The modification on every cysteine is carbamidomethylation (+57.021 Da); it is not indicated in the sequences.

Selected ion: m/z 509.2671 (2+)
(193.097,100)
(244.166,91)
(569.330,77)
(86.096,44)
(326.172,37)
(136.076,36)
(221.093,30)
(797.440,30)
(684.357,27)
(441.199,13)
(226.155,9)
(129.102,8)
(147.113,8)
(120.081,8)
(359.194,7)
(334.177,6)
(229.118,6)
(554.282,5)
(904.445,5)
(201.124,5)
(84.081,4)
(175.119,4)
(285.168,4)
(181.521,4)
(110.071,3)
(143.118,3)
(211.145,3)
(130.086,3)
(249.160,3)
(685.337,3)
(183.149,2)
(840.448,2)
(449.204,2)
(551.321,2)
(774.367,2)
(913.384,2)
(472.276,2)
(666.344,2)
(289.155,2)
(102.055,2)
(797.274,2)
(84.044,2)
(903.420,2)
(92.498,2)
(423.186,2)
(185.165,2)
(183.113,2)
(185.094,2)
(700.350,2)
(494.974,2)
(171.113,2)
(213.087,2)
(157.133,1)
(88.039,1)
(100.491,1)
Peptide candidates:
- GYLDPLDPK, 0.99
Modifications: none; Molecular formula: C47H72N10O15; Theoretical neutral mass: 1016.5179 Da; Bond coverage: 7 of 8; Protein match: ATP synthase subunit alpha (TGME49_204400, S8F8X7); Position in protein: 503-511; Protein's organism: Toxoplasma gondii; Order not shown by the fragments: G1-Y2
Peak identities:
(193.097,100) a2
(244.166,91) y2
(569.330,77) y5
(86.096,44) immonium L/I
(326.172,37) int(LDP)
(136.076,36) immonium Y
(221.093,30) b2
(797.440,30) y7
(684.357,27) y6
(441.199,13) int(DPLD)
(226.155,9) y2-H2O
(129.102,8) y1-H2O
(147.113,8) y1
(120.081,8) ?
(359.194,7) y3
(334.177,6) b3
(229.118,6) int(LD)
(554.282,5) ?
(904.445,5) ?
(201.124,5) int(LD-CO)
(84.081,4) immonium K-NH3
(175.119,4) ?
(285.168,4) y5++
(181.521,4) ?
(110.071,3) ?
(143.118,3) ?
(211.145,3) int(PL)
(130.086,3) y1-NH3
(249.160,3) ?
(685.337,3) ?
(183.149,2) int(PL-CO)
(840.448,2) ?
(449.204,2) b4
(551.321,2) y5-H2O
(774.367,2) b7
(913.384,2) ?
(472.276,2) y4
(666.344,2) y6-H2O
(289.155,2) ?
(102.055,2) ?
(797.274,2) ?
(84.044,2) ?
(903.420,2) ?
(92.498,2) ?
(423.186,2) ?
(185.165,2) ?
(183.113,2) ?
(185.094,2) int(DP-CO)
(700.350,2) ?
(494.974,2) ?
(171.113,2) ?
(213.087,2) int(DP)
(157.133,1) ?
(88.039,1) immonium D
(100.491,1) ?

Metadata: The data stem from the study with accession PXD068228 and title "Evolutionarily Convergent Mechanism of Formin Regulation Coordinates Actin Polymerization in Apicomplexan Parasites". The material is from Toxoplasma gondii ME49. Conditions of this sample: strain: ME49; extract: in-gel tryptic digest. The proteins were cleaved with trypsin. Instrument for these spectra: Orbitrap Eclipse.